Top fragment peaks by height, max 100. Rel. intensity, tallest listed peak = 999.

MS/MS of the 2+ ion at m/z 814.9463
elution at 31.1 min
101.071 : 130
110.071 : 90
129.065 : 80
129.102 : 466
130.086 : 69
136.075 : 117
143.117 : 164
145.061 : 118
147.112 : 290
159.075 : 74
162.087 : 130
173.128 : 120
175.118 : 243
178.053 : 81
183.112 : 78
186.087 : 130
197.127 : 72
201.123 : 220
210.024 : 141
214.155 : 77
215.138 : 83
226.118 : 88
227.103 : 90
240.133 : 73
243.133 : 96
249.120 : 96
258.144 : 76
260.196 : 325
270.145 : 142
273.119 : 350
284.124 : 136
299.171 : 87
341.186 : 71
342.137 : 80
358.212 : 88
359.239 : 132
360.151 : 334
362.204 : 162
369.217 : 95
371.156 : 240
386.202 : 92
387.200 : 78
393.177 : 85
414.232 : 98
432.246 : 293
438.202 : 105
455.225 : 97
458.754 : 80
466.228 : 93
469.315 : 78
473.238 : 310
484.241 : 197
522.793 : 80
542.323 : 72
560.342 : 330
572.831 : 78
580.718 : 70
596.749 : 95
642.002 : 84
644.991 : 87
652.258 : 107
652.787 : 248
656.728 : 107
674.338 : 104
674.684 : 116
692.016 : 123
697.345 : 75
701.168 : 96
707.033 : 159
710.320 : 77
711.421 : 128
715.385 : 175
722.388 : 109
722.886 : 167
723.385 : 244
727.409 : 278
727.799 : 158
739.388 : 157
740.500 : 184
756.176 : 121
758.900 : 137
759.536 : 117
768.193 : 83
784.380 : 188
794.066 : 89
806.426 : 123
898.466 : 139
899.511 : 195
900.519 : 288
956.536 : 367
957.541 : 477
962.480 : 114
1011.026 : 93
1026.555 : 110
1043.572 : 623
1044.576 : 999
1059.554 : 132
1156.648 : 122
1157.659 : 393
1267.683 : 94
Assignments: 147.112 y1 +K; 260.196 y2 +L; 432.246 y4 +GD; 560.342 y5 +K; 899.511 y8 +PEI; 956.536 y9 +G; 1043.572 y10 +S; 1156.648 y11 +I; 201.123 b2 +LS; 473.238 b5 +SGQ; 129.102 y1-H2O; 130.086 y1-NH3; 414.232 y4-H2O; 542.323 y5-H2O; 1026.555 y10-NH3; 1267.683 y12-NH3; 183.112 b2-H2O; 270.145 b3-H2O; 455.225 b5-H2O; 173.128 a2; 806.426 parent-NH3^2; 240.133 internal ISG-H2O; 258.144 internal ISG; 273.119 internal SGQ; 284.124 internal GPE; 299.171 internal GQI; 360.151 internal SSGQ; 371.156 internal SGPE; 386.202 internal SGQI; 101.071 immonium Q
Potential peptides:
1. LSSGQISGPEIKGDLK (99%)
PTMs: none | Mass error: -0.0 ppm | Bond coverage: 9 of 15 | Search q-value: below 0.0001 | From protein: AHNAK nucleoprotein (Ahnak, E9Q616) | Species: Mus musculus | Residues whose order the peaks leave open: L1-S2, S3-Q5, P9-I11, G13-D14

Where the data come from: Origin (species): Mus musculus. The sample: material: keratinocytes; genotype: Cre-inducible TurboID-MAP3K1 transgenic. The proteins had been digested by trypsin. Spectra were acquired by HCD fragmentation; the instrument was Orbitrap Eclipse.